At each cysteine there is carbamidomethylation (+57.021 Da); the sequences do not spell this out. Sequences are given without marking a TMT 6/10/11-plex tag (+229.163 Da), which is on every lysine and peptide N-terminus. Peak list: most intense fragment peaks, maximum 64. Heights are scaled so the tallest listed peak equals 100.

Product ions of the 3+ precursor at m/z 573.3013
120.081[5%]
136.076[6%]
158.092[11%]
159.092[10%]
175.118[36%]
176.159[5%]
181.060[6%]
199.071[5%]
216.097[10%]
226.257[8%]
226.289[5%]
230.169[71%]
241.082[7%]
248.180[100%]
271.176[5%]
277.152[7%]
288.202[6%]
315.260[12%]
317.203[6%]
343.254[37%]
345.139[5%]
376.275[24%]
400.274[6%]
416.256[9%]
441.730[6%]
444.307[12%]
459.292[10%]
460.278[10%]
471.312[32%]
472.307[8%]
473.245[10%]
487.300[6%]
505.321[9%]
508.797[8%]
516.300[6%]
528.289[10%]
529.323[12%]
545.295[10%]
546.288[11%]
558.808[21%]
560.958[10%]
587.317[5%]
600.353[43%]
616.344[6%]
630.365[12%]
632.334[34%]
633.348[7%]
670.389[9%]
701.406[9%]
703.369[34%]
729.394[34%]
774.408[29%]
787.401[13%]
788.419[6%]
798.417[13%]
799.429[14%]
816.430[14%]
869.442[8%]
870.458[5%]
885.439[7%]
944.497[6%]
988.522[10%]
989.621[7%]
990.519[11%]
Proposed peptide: LQEESQAASEQLR - 99%
PTMs: only the fixed ones
Chemical formula: C68[13C]4H121N20[15N]O27
Monoisotopic mass: 1716.8845 Da
Bonds covered: 12 of 12
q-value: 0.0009
Protein: Signal-induced proliferation-associated 1-like protein 3 (SIPA1L3, O60292)
Matched peaks:
m/z 158.092: y1-17
m/z 175.118: y1
m/z 216.097: int SQ
m/z 230.169: intact tag
m/z 271.176: y2-17
m/z 288.202: y2
m/z 315.260: a1
m/z 343.254: b1
m/z 345.139: int ESQ
m/z 416.256: y3
m/z 471.312: b2
m/z 545.295: y4
m/z 600.353: b3
m/z 632.334: y5
m/z 703.369: y6
m/z 729.394: b4
m/z 774.408: y7
m/z 798.417: b5-18
m/z 816.430: b5
m/z 885.439: y8-17
m/z 944.497: b6

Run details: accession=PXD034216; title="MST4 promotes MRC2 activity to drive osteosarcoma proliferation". Sample source (organism): Homo sapiens. The sample: strain: SaOS-2; material: osteosarcoma cells; tmt mix: MST4 overexpression and empty vector control, three replicates each. Digestion enzyme: trypsin. Instrument: Orbitrap Fusion (fragmentation by HCD).